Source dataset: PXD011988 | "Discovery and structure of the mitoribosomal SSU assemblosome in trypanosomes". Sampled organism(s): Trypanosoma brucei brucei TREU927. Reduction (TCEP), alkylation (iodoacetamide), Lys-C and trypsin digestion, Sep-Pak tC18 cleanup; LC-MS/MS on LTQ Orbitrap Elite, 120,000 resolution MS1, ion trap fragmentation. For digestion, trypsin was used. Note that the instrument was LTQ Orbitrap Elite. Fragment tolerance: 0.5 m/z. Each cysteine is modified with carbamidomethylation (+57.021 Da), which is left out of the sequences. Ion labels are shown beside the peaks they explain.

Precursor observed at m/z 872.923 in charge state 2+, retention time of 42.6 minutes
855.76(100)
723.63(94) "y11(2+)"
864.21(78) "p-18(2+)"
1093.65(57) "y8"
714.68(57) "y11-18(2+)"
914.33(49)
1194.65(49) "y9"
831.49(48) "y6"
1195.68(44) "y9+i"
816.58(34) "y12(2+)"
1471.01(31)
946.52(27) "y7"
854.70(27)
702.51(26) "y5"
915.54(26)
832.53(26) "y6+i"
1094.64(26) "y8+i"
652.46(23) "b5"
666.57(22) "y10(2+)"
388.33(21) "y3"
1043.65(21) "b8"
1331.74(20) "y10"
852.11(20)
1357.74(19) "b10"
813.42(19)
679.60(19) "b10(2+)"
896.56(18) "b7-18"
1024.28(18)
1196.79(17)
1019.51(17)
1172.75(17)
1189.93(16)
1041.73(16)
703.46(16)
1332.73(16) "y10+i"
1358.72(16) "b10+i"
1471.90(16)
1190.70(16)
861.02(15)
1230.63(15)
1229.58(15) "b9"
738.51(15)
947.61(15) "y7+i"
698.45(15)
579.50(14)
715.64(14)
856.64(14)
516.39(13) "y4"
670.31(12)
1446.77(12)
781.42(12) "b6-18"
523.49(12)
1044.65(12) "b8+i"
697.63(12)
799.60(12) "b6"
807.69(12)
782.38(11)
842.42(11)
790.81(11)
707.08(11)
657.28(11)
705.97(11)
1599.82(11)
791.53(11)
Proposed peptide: IWNHTFDEWQLQK 99%
PTMs: none
Chemical formula: C82H113N21O22
Calculated mass: 1743.8369 Da
Matched intensity: 56%
Bond coverage: 10 of 12
Protein match: PROP1-like PPR domain-containing protein (TB927.1.2990, Q4GYS4)
Protein positions: 519-531
Species: Trypanosoma brucei